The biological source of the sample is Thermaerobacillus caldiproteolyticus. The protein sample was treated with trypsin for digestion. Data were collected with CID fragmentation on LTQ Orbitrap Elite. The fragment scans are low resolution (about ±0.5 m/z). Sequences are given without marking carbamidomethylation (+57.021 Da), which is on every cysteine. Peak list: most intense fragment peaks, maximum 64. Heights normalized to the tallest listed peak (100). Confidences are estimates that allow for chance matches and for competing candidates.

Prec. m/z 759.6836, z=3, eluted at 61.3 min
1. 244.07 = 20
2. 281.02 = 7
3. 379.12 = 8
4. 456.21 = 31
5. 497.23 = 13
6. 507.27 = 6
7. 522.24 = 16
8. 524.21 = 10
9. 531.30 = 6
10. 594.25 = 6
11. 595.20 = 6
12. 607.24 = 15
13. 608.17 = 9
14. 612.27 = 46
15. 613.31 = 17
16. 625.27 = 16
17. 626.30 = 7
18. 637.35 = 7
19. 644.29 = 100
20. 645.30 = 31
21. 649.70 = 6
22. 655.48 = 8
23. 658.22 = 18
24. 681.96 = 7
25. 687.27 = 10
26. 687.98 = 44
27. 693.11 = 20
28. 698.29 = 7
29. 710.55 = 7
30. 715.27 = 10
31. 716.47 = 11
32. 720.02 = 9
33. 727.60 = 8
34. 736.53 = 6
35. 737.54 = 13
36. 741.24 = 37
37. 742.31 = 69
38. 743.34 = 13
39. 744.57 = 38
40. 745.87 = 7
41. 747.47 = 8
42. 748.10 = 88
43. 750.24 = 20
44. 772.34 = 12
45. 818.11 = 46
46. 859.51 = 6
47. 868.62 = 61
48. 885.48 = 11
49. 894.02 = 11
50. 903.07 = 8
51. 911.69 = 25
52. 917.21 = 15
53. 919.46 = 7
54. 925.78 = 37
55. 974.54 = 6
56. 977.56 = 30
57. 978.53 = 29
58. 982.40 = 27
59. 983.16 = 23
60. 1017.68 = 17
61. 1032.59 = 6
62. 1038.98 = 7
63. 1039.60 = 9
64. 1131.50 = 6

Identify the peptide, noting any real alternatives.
{"EALNNTFITNHYSSNDPDPK": 0.99}

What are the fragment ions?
[(244.07, "y2"), (456.21, "y4"), (772.34, "y7"), (637.35, "y11 2+"), (687.98, "y12 2+"), (744.57, "y13 2+"), (818.11, "y14 2+"), (868.62, "y15 2+"), (925.78, "y16 2+"), (982.40, "y17 2+"), (655.48, "y17 3+"), (1038.98, "y18 2+"), (693.11, "y18 3+"), (911.69, "b16 2+"), (1017.68, "b18 2+"), (524.21, "b5-H2O"), (625.27, "b6-H2O"), (885.48, "b8-H2O")]